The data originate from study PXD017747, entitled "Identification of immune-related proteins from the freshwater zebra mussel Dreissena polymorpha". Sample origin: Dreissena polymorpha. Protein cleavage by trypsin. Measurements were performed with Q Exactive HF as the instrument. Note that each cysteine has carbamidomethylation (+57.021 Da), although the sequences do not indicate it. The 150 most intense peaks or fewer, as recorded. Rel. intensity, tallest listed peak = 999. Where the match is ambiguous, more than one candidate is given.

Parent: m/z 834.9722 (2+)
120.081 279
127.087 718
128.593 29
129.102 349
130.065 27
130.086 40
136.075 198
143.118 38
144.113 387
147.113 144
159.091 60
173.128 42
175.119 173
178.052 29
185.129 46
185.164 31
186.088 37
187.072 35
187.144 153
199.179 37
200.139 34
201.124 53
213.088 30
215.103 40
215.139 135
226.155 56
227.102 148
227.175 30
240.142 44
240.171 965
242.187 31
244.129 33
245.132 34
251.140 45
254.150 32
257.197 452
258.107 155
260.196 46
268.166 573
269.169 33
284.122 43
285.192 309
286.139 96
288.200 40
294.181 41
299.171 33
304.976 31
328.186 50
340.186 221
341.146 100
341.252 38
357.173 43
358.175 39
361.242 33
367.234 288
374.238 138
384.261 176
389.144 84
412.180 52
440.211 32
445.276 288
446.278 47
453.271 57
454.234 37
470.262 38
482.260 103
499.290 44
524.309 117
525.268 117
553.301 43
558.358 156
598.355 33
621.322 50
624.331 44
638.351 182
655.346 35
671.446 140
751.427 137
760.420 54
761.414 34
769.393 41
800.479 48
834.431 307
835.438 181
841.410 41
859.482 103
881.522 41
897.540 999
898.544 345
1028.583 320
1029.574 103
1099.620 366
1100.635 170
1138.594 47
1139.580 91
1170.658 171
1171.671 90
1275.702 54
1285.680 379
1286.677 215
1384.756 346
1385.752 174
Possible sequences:
- K(carb)LVDAAMPELLANIK, 0.90
Mass error: +1.1 ppm | Intensity explained: 61% | Bond coverage: 13 of 14 | Neutral mass: 1667.930 Da
Identified fragments: 147.113 -> y1; 260.196 -> y2; 374.238 -> y3; 445.276 -> y4; 558.358 -> y5; 671.446 -> y6; 800.479 -> y7; 897.540 -> y8; 1028.583 -> y9; 1099.620 -> y10; 1170.658 -> y11; 1285.680 -> y12; 1384.756 -> y13; 285.192 -> b2; 384.261 -> b3; 499.290 -> b4; 129.102 -> y1-H2O; 130.086 -> y1-NH3; 242.187 -> y2-H2O; 268.166 -> b2-NH3; 367.234 -> b3-NH3; 482.260 -> b4-NH3; 553.301 -> b5-NH3; 624.331 -> b6-NH3; 144.113 -> a1; 257.197 -> a2; 185.129 -> int LA; 186.088 -> int AN; 187.072 -> int DA; 199.179 -> int LL-CO; 215.103 -> int VD; 227.102 -> int PE; 227.175 -> int LL; 258.107 -> int DAA; 286.139 -> int VDA; 299.171 -> int LAN; 328.186 -> int LVD; 340.186 -> int PEL; 453.271 -> int PELL; 524.309 -> int PELLA; 638.351 -> int PELLAN; 269.169 -> b2-NH3 iso1; 446.278 -> y4 iso1; 898.544 -> y8 iso1; 1171.671 -> y11 iso1; 1286.677 -> y12 iso1; 1385.752 -> y13 iso1